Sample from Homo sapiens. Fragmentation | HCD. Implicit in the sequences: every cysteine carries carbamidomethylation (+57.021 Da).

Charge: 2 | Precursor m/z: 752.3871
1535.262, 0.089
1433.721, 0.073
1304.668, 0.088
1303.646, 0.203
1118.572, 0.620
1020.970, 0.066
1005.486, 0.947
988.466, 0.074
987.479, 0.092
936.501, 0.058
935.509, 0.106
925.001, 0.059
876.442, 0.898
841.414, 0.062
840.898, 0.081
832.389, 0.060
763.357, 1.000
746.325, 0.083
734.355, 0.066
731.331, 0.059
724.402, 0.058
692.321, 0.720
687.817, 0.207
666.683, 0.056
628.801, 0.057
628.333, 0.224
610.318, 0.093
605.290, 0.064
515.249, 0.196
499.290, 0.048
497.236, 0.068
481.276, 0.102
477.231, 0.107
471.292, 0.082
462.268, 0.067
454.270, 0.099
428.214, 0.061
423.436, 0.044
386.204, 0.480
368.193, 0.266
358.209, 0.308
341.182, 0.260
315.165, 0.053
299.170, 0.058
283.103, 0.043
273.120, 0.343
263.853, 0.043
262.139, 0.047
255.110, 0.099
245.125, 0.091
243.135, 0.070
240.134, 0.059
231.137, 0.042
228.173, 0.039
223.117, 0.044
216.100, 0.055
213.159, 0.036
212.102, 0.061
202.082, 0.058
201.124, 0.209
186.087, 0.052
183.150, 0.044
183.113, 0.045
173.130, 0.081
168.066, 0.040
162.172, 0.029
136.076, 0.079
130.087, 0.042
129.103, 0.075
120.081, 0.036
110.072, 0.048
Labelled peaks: 262.139: y2 +DK | 477.231: y4 +NT | 605.290: y5 +Q | 692.321: y6 +S | 763.357: y7 +A | 876.442: y8 +L | 1005.486: y9 +E | 1118.572: y10 +L | 1303.646: y13 +GGA | 201.124: b2 +LS | 315.165: b4 +GG | 386.204: b5 +A | 499.290: b6 +L | 628.333: b7 +E | 129.103: y1-H2O | 130.087: y1-NH3 | 746.325: y7-NH3 | 987.479: y9-H2O | 988.466: y9-NH3 | 183.113: b2-H2O | 240.134: b3-H2O | 368.193: b5-H2O | 481.276: b6-H2O | 610.318: b7-H2O | 173.130: a2 | 358.209: a5 | 471.292: a6 | 186.087: int. GGA | 202.082: int. SGG | 216.100: int. SQ | 243.135: int. LE | 273.120: int. SGGA | 299.170: int. GGAL
Top hit: LSGGALELASQNTDK
Confidence: 99%
Modifications: none
Formula: C62H106N18O25
Error: +1.3 ppm
Intensity explained: 73%
Source protein: Uncharacterized protein C19orf44 (C19orf44, Q9H6X5)
Location: 135-149
Protein's organism: Homo sapiens
Stretches of unproven order: L1-S2, N12-T13, D14-K15